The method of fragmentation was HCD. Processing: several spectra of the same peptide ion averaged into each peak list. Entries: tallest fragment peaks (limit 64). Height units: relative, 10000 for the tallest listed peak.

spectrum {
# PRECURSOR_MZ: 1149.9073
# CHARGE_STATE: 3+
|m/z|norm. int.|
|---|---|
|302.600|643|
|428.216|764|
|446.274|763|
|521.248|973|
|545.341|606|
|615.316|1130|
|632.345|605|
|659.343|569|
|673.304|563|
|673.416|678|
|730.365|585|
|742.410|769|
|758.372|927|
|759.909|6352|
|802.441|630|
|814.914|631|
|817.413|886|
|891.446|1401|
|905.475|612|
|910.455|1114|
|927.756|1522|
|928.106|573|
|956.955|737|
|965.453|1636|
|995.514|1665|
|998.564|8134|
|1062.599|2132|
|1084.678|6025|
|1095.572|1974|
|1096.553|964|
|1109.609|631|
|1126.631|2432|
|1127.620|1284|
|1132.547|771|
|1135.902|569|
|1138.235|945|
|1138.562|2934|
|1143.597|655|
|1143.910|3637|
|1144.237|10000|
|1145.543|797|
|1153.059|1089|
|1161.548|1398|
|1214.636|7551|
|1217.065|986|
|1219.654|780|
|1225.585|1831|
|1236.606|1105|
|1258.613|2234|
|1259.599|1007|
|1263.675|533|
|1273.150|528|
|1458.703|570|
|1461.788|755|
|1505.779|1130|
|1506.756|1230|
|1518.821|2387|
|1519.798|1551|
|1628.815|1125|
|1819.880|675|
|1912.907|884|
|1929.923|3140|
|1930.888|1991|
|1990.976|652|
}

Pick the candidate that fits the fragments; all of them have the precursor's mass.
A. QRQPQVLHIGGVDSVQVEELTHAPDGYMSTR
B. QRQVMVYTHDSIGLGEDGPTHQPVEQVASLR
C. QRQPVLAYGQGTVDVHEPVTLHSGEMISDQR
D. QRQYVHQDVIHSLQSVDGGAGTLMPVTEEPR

B fits best. Totals of matched b and y ions: 1 for A, 30 for B, 0 for C and 7 for D.

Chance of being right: 99%
Labelled peaks:
446.274: y4
545.341: y5
673.416: y6
802.441: y7
998.564: y9
1126.631: y10
1263.675: y11
632.345: y11^2+
1461.788: y13
1518.821: y14
759.909: y14^2+
817.413: y15^2+
1819.880: y17
910.455: y17^2+
995.514: y19^2+
1095.572: y21^2+
1153.059: y22^2+
742.410: b6
905.475: b7
1143.597: b9
1258.613: b10
673.304: b11^2+
1458.703: b12
758.372: b13^2+
1628.815: b14
814.914: b14^2+
1929.923: b17
965.453: b17^2+
1161.548: b21^2+
1225.585: b22^2+
1109.609: y10-NH3
1912.907: b17-NH3
956.955: b17-NH3^2+
1217.065: b22-NH3^2+
1143.910: prec-H2O^3+
1144.237: prec-NH3^3+
428.216: int EQVA
1127.620: y10 iso1
1259.599: b10 iso1